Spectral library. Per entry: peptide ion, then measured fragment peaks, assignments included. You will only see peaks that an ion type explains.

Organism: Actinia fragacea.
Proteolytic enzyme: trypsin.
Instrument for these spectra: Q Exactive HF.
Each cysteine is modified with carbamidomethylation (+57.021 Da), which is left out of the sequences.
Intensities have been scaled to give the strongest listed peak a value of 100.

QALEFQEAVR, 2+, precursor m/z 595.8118
> 101.071,17 a1
> 102.055,15 imm. E
> 120.081,21 imm. F
> 158.092,5 y1-NH3
> 172.108,28 a2
> 175.118,39 y1
> 182.092,41 b2-H2O
> 183.076,7 b2-NH3
> 185.128,4 internal-AL
> 200.102,21 b2
> 215.138,16 internal-LE-CO
> 243.133,25 internal-LE
> 274.186,7 y2
> 276.133,5 internal-FQ
> 295.175,10 b3-H2O
> 296.160,21 b3-NH3
> 313.186,11 b3
> 345.223,22 y3
> 424.218,12 b4-H2O
> 425.200,9 b4-NH3
> 474.265,28 y4
> 585.296,9 y5-NH3
> 586.804,59 p-H2O++
> 602.323,45 y5
> 732.363,5 y6-NH3
> 749.391,100 y6
> 860.423,16 y7-H2O
> 878.433,65 y7
> 991.518,70 y8
> 1062.557,15 y9
Estimated confidence: 99%

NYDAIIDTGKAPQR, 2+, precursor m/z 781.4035
> 136.075,18 imm. Y
> 175.118,9 y1
> 186.124,8 internal-GK
> 250.118,47 a2
> 278.113,44 b2
> 350.134,9 internal-YDA
> 393.140,40 b3
> 400.229,32 y3
> 436.183,9 a4
> 436.732,9 y8++
> 464.175,52 b4
> 471.267,15 y4
> 549.815,11 y10++
> 577.262,15 b5
> 585.333,9 y11++
> 642.846,17 y12++
> 656.381,16 y6
> 757.431,38 y7
> 772.894,11 p-NH3++
> 872.459,46 y8
> 985.540,100 y9
> 1098.627,39 y10
> 1169.657,17 y11
> 1284.682,33 y12
Estimated confidence: 99%

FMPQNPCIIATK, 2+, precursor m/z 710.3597
> 101.071,16 imm. Q
> 104.053,24 imm. M
> 120.081,50 imm. F
> 129.102,57 y1-H2O
> 133.043,10 imm. C(cam)
> 147.112,24 y1
> 248.160,19 y2
> 251.120,79 a2
> 279.116,11 b2
> 319.197,25 y3
> 340.160,64 internal-PQN
> 371.173,16 internal-PCI
> 432.280,16 y4
> 484.257,14 internal-PCII
> 555.293,10 internal-PCIIA
> 562.789,13 y10-NH3++
> 563.290,15 y10-NH3++ isotope
> 571.303,72 y10++
> 802.446,100 y7
> 916.489,79 y8
> 1027.516,11 y9-NH3
> 1044.547,15 y9
> 1141.601,52 y10
Estimated confidence: 99%

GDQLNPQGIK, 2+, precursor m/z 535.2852
> 101.071,65 imm. Q
> 129.102,26 y1-H2O
> 130.086,17 y1-NH3
> 145.060,13 a2
> 147.112,37 y1
> 173.055,31 b2
> 273.119,7 a3
> 283.103,12 b3-H2O
> 283.140,16 internal-PQG
> 301.113,40 b3
> 317.217,25 y3
> 396.223,14 internal-PQGI
> 397.183,8 internal-NPQG
> 428.249,6 y4-NH3
> 445.275,7 y4
> 542.328,100 y5
> 639.343,6 y6-NH3
> 656.371,51 y6
> 769.454,34 y7
> 880.485,9 y8-NH3
Estimated confidence: 99%